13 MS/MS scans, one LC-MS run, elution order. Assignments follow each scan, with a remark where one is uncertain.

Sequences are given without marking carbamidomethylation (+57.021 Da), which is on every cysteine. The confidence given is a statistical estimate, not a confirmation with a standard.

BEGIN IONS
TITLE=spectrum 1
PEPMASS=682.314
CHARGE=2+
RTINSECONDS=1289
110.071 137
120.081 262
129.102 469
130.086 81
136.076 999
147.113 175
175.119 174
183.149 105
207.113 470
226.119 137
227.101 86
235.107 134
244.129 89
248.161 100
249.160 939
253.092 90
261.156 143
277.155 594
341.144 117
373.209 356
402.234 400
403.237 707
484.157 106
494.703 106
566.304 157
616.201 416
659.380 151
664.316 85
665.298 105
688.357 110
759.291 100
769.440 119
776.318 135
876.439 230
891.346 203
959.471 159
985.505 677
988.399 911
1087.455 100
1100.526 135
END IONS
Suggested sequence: YLVPDQCDPEK
ID confidence: confident, 99%
Other possibilities: none
Cleavages seen: 6 of 10 | Species: Apis mellifera | Observed mass: 1362.613 Da
Fragment assignments: y1 +K (147.113) | y3 +PE (373.209) | y6 +QCD (776.318) | y7 +D (891.346) | y8 +P (988.399) | y8²⁺ (494.703) | y9 +V (1087.455) | b2 +YL (277.155) | y1-H2O (129.102) | y1-NH3 (130.086) | y6-NH3 (759.291) | a2 (249.160) | int PE (227.101) | int PDQ (341.144) | int PDQCD (616.201) | Y immonium (136.076)

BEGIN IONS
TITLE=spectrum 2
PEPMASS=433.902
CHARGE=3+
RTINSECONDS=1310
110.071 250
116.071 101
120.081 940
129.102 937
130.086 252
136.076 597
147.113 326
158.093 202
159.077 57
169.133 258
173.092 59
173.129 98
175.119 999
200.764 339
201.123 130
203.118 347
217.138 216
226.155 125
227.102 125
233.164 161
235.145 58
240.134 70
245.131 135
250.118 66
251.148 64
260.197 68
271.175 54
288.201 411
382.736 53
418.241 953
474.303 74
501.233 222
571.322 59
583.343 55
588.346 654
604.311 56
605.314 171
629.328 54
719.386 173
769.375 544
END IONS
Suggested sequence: KPEIGEDIGSVR
ID confidence: probable, 90%
Other possibilities: none
Cleavages seen: 4 of 11 | Species: Apis mellifera | Observed mass: 1298.684 Da
Fragment assignments: y1 +R (175.119) | y4 +GSV (418.241) | b2 +KP (226.155) | b7 (769.375) | y1-NH3 (158.093) | y6-NH3 (629.328)

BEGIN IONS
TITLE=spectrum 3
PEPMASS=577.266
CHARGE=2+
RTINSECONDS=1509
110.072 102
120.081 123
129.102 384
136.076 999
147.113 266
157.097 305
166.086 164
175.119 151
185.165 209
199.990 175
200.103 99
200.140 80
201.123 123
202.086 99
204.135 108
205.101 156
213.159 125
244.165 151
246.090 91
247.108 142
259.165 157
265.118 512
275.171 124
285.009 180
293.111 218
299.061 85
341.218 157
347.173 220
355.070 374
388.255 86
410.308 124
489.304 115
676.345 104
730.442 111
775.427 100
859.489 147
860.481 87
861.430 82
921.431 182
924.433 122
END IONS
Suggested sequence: TMNMLEDATK
ID confidence: probable, 90%
Other possibilities: none
Cleavages seen: 3 of 9 | Species: Apis mellifera | Observed mass: 1152.517 Da
Fragment assignments: y1 +K (147.113) | y6 (676.345) | y8 +NM (921.431) | y1-H2O (129.102) | a2 (205.101)

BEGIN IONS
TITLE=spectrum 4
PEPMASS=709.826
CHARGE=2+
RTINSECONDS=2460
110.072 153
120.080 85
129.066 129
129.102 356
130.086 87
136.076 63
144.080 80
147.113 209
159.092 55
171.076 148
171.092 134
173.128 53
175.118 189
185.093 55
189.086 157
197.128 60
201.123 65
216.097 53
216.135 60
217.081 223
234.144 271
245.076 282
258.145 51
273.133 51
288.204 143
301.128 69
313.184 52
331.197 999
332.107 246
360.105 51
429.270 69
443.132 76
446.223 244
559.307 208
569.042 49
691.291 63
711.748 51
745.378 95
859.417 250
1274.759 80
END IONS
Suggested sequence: TDDEVNWIDPSK
ID confidence: confident, 99%
Other possibilities: none
Cleavages seen: 8 of 11 | Species: Apis mellifera | Observed mass: 1417.637 Da
Fragment assignments: y1 +K (147.113) | y2 +S (234.144) | y3 +P (331.197) | y4 +D (446.223) | y5 +I (559.307) | y6 +W (745.378) | b2 +TD (217.081) | b3 +D (332.107) | y1-H2O (129.102) | y1-NH3 (130.086) | y2-H2O (216.135) | y3-H2O (313.184) | a2 (189.086) | int PS (185.093) | int DE (245.076) | int NW-CO (273.133) | int NW (301.128) | int DDE (360.105) | W immonium (159.092)

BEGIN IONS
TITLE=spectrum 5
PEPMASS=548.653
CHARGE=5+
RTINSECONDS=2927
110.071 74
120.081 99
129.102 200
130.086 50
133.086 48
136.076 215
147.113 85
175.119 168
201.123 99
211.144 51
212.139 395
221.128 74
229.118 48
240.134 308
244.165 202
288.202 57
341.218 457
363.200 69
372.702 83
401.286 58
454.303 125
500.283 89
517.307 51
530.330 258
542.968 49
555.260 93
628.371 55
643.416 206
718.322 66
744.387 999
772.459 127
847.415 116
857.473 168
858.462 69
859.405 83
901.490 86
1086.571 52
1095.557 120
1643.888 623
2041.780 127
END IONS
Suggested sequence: DILHEHNVDDNEDHDENMIIPPK
ID confidence: probable, 90%
Other possibilities: none
Cleavages seen: 7 of 22 | Observed mass: 2738.229 Da
Fragment assignments: y1 +K (147.113) | y2 +P (244.165) | y3 +P (341.218) | y4 +I (454.303) | b2 +DI (229.118) | b4²⁺ +LH (240.134) | b7 +EHN (859.405) | y1-H2O (129.102) | y1-NH3 (130.086) | a2 (201.123) | H immonium (110.071)
Probably co-isolated: RLTEKDEEIEIIR/3 at m/z 548.64, with y1 (175.119) | y2 (288.202) | y3 (401.286) | b4 (500.283) | y4 (530.330) | y5 (643.416) | y6 (772.459)

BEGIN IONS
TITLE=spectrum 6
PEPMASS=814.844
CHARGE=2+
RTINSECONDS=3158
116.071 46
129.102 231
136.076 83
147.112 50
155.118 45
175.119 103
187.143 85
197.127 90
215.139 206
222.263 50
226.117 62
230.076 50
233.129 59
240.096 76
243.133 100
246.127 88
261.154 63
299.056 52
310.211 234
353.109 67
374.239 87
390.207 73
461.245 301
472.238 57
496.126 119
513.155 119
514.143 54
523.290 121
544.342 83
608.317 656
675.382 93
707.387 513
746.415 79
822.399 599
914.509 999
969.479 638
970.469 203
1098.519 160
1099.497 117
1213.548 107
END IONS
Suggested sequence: EGDNDEFDVFAQSR
ID confidence: confident, 99%
Other possibilities: none
Cleavages seen: 9 of 13 | Species: Apis mellifera | Observed mass: 1627.673 Da
Fragment assignments: y1 +R (175.119) | y3 +QS (390.207) | y4 +A (461.245) | y5 +F (608.317) | y6 +V (707.387) | y7 +D (822.399) | y8 +F (969.479) | y9 +E (1098.519) | y10 +D (1213.548) | b5-H2O (513.155) | b5-NH3 (514.143) | int DN (230.076)
Probably co-isolated: LTLEQQPAAMGILNK/2 at m/z 813.95, with y1 (147.112) | b2 (215.139) | y2 (261.154) | y3 (374.239) | y5 (544.342) | y6 (675.382) | y9 (914.509)

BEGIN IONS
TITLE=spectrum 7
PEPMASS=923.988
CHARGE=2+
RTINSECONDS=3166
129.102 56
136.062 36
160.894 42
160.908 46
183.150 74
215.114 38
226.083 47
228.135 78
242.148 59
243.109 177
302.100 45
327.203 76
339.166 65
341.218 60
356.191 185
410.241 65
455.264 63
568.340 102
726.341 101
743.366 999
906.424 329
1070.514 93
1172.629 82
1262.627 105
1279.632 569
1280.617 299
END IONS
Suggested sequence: VLQNLPIYYPAENGQK
ID confidence: probable, 90%
Other possibilities: none
Cleavages seen: 5 of 15 | Species: Apis mellifera | Observed mass: 1845.961 Da
Fragment assignments: y7 (743.366) | y8 +Y (906.424) | y11 +PIY (1279.632) | b3 +VLQ (341.218) | b4 +N (455.264) | b5 +L (568.340) | y1-H2O (129.102) | y7-NH3 (726.341) | y11-NH3 (1262.627) | int QN-CO (215.114) | int NL (228.135) | int LQ (242.148) | int QN (243.109) | int LQN (356.191)

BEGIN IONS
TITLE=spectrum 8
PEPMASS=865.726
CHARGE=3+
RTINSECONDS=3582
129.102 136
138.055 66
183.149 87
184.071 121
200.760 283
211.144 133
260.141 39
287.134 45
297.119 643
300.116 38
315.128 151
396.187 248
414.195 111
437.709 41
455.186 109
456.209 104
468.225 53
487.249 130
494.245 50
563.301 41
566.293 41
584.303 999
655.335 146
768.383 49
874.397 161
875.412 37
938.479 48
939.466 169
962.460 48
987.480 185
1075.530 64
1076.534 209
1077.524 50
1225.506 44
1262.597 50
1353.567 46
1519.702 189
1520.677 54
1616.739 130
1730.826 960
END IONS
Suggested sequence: [Acetyl]-ANSVAPDSWEQQADNGDIAPPQDK
ID confidence: possible, 60%
Other possibilities: none
Observed mass: 2594.156 Da
Fragment assignments: y4 (487.249) | y5 +P (584.303) | y6 +A (655.335) | b3 +[Acetyl]-ANS (315.128) | b4 +V (414.195) | y1-H2O (129.102) | y5-H2O (566.293) | b3-H2O (297.119) | b4-H2O (396.187) | a3 (287.134) | int PDS (300.116)

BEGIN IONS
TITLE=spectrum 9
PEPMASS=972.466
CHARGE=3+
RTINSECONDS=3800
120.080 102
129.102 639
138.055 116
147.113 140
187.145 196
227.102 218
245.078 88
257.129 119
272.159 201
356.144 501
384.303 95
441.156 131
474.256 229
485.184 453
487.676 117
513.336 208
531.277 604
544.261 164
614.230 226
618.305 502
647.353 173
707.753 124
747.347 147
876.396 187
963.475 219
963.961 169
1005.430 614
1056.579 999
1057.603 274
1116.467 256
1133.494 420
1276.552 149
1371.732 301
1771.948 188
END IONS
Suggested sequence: KTLGISLDEVPEEEEIQEEESGPTEK
ID confidence: probable, 90%
Other possibilities: none
Cleavages seen: 10 of 25 | Species: Apis mellifera | Observed mass: 2914.376 Da
Fragment assignments: y1 +K (147.113) | y4 +PTE (474.256) | y5 +G (531.277) | y6 +S (618.305) | y7 +E (747.347) | y8 +E (876.396) | y9 +E (1005.430) | y10 +Q (1133.494) | b5 (513.336) | b10 (1056.579) | y1-H2O (129.102) | y10-NH3 (1116.467) | int PE (227.102) | int TLG (272.159) | int PEE (356.144) | int PEEE (485.184) | int PEEEE (614.230)

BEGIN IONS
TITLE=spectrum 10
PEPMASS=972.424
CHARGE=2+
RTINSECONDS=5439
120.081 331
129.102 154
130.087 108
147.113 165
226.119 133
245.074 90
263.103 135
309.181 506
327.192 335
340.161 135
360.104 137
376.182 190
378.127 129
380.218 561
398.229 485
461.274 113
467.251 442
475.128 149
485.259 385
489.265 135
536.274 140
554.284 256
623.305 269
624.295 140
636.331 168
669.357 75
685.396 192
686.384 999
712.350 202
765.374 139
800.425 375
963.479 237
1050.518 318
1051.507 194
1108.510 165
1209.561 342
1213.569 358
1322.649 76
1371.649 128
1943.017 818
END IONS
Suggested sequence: FDDEDITDDIEFLNDK
ID confidence: confident, 99%
Other possibilities: none
Cleavages seen: 10 of 15 | Species: Apis mellifera | Observed mass: 1942.833 Da
Fragment assignments: y1 +K (147.113) | y3 +ND (376.182) | y4 +L (489.265) | y5 +F (636.331) | y6 +E (765.374) | y9 +DDI (1108.510) | y10 +T (1209.561) | y11 +I (1322.649) | b2 +FD (263.103) | b3 +D (378.127) | y1-H2O (129.102) | y1-NH3 (130.087) | int DDE (360.104) | int DDED (475.128) | F immonium (120.081)

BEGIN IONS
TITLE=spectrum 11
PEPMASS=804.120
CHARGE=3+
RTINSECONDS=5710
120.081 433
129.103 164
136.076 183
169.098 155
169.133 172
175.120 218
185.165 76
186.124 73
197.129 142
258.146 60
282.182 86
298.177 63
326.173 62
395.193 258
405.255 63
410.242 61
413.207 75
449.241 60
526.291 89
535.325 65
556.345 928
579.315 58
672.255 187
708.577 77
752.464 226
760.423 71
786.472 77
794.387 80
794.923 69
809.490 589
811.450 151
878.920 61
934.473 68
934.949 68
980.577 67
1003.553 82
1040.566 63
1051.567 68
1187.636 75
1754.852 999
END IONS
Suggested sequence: LVGYSVVGVEPSIMGIGPVPAIQK
ID confidence: possible, 60%
Other possibilities: none
Observed mass: 2409.338 Da
Fragment assignments: y5 (556.345) | y7 +PV (752.464) | y8 +G (809.490) | y8²⁺ (405.255) | b10 (1003.553) | b12 +PS (1187.636) | y1-H2O (129.103) | y2-NH3 (258.146) | y15-NH3²⁺ (760.423) | a2 (185.165) | int PAI (282.182) | int PSI (298.177) | int VEP (326.173) | int PAIQ (410.242) | int VEPS (413.207) | int YSVV (449.241) | Y immonium (136.076)

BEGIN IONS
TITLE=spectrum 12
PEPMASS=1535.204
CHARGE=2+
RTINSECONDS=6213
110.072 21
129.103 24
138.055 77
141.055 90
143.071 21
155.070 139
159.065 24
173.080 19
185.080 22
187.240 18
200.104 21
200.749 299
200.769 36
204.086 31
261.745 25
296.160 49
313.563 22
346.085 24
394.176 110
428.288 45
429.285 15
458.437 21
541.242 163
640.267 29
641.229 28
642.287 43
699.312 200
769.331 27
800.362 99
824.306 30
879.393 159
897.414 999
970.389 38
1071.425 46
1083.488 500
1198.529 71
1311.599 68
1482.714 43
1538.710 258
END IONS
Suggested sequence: QAIDDDSNQTAQMIGGILDWPTGTFCSK
ID confidence: probable, 90%
Other possibilities: none
Cleavages seen: 11 of 27 | Species: Apis mellifera | Observed mass: 3068.393 Da
Fragment assignments: y3 +CSK (394.176) | y4 +F (541.242) | y5 +T (642.287) | y6 +G (699.312) | y7 +T (800.362) | y8 +P (897.414) | y9 +W (1083.488) | y10 +D (1198.529) | y11 +L (1311.599) | y14 +GGI (1538.710) | b2 +QA (200.104) | y1-H2O (129.103) | y8-H2O (879.393) | b3-NH3 (296.160) | b6-H2O (640.267) | b6-NH3 (641.229) | b9-NH3 (970.389) | b10-NH3 (1071.425) | int DDD (346.085)

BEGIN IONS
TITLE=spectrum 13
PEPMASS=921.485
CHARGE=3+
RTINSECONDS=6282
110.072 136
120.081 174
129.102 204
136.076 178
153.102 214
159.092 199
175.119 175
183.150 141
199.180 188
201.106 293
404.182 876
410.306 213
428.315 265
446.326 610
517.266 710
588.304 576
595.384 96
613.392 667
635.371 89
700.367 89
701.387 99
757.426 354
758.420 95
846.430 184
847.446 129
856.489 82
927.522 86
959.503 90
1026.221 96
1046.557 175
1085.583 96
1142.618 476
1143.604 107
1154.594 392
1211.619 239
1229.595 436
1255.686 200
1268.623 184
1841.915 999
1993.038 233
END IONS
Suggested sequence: ILPMSEVDALIAEHDRLEALAEQAK
ID confidence: possible, 60%
Other possibilities: none
Observed mass: 2761.433 Da
Fragment assignments: y15²⁺ (847.446) | y18 +DAL (1993.038) | y19²⁺ +V (1046.557) | y21²⁺ +SE (1154.594) | y1-H2O (129.102) | a2 (199.180) | H immonium (110.072)

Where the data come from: The sample comes from Apis mellifera. The study asks why honey bees selected for royal jelly production raise far more queens, focusing on sensory differences in nurse bees. Antennal proteomes of nurse bees from unselected Italian bees and royal jelly bees (3 colonies each) were compared by label-free quantification. Nurse bee antennae homogenized in liquid nitrogen, urea/thiourea/CHAPS lysis, trypsin digestion, high pH reversed-phase fractionation into 7 fractions; nano-LC-MS/MS on Q Exactive HF with EASY-nLC 1200; label-free quantification in PEAKS. Cleaved with trypsin.